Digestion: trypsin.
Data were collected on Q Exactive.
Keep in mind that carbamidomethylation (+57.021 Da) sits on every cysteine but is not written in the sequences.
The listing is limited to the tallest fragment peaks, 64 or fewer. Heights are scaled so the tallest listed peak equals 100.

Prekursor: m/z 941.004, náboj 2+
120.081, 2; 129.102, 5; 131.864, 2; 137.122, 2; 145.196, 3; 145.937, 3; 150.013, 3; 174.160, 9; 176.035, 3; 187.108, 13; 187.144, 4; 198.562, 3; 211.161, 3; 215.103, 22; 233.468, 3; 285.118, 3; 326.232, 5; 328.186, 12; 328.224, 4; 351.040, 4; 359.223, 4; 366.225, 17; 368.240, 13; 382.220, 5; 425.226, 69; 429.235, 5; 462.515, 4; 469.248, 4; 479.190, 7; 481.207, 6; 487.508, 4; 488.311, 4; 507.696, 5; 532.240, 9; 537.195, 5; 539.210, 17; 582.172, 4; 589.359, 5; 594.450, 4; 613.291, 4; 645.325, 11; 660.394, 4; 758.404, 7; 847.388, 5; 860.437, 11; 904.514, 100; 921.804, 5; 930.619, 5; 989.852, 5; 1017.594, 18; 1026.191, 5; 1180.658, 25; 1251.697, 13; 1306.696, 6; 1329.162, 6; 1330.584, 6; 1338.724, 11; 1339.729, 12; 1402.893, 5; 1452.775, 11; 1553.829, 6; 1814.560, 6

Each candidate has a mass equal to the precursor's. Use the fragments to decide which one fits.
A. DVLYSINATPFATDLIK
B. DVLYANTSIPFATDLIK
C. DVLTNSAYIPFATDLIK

Choice C, DVLTNSAYIPFATDLIK. Matched ions (b and y): 7 for A, 8 for B and 13 for C.

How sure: 99%
Peak assignments: 904.514: y(8); 1180.658: y(10); 215.103: b(2); 1017.594: y(9); 187.108: a(2); 1251.697: y(11); 328.186: b(3); 1339.729: y(12) iso1; 1452.775: y(13); 1338.724: y(12); 645.325: int. PFATDL; 532.240: int. PFATD; 1553.829: y(14); 847.388: b(8)-17; 589.359: y(5); 429.235: b(4); 129.102: y(1)-18; 660.394: y(6); 488.311: y(4); 120.081: F immonium